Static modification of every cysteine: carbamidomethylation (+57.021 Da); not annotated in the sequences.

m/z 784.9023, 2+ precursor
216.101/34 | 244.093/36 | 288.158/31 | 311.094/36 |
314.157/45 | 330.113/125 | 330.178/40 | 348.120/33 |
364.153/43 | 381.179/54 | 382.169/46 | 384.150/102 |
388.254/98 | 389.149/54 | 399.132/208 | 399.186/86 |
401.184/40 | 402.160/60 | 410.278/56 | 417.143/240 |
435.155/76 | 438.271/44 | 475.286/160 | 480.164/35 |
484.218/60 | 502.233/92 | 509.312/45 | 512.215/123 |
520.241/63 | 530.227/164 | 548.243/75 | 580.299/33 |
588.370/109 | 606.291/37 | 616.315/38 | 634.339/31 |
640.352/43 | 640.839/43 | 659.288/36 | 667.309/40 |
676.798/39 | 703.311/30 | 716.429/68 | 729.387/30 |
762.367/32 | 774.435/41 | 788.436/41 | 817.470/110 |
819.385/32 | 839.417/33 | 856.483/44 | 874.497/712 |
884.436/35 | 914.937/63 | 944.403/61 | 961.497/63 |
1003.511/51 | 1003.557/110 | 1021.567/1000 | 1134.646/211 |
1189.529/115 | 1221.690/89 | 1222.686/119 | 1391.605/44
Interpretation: ESMSIFGTQLSGALK
Chance of being right: 99%
Precursor error: -1.0 ppm; Intensity explained: 60%; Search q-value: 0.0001; Observed mass: 1567.790 Da
Ion assignments: 330.113 b3-H2O | 348.120 b3 | 388.254 y4 | 417.143 b4-H2O | 435.155 b4 | 475.286 y5 | 520.241 a5 | 530.227 b5-H2O | 548.243 b5 | 588.370 y6 | 716.429 y7 | 817.470 y8 | 856.483 y9-H2O | 874.497 y9 | 1003.557 y10-H2O | 1021.567 y10 | 1134.646 y11 | 1221.690 y12 | 1222.686 y12 iso1

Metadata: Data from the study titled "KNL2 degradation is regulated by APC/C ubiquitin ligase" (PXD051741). Derived from Arabidopsis thaliana. Conditions of this sample: extract: IgG bead affinity purification, in-gel tryptic digest. Digested with trypsin. MS instrument: maXis.